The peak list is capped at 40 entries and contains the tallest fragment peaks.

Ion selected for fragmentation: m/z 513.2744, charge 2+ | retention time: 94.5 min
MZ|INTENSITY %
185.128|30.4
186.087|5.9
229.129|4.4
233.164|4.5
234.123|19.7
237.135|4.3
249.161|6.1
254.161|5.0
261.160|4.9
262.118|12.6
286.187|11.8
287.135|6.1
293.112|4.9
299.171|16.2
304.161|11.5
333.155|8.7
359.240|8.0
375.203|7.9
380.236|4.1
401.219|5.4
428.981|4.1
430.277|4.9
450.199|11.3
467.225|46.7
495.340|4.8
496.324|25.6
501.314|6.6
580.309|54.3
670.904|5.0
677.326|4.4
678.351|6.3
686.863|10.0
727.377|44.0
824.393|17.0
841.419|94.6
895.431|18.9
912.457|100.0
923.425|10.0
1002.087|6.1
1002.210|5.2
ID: IANFIYER, probability 99%
PTMs: none; Formula: C48H72N12O13; Precursor mass error: +0.1 ppm; Intensity explained: 79%; Cleavages seen: 6 of 7; Protein match: Formyltetrahydrofolate deformylase (purU, Q8KBG2); Protein positions: 26-33; Taxon: Chlorobaculum tepidum; Measured neutral mass: 1024.534 Da; Residues whose order the peaks leave open: E7-R8
Ion assignments:
mz,ion
912.457,y7
841.419,y6
580.309,y4
467.225,y3
727.377,y5
185.128,b2
234.123,int. NF-CO
895.431,y7-NH3
824.393,y6-NH3
299.171,b3
262.118,int. NF
304.161,y2
450.199,y3-NH3
333.155,int. ANF
375.203,int. NFI
287.135,y2-NH3
186.087,int. AN
261.160,int. FI
293.112,int. YE
233.164,int. FI-CO

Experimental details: The biological material was derived from Chlorobaculum tepidum TLS. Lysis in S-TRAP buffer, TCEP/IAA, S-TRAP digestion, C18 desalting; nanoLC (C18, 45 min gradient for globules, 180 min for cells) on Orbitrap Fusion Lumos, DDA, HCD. Enzymatic digestion was performed using trypsin. Tandem mass spectra were obtained by HCD.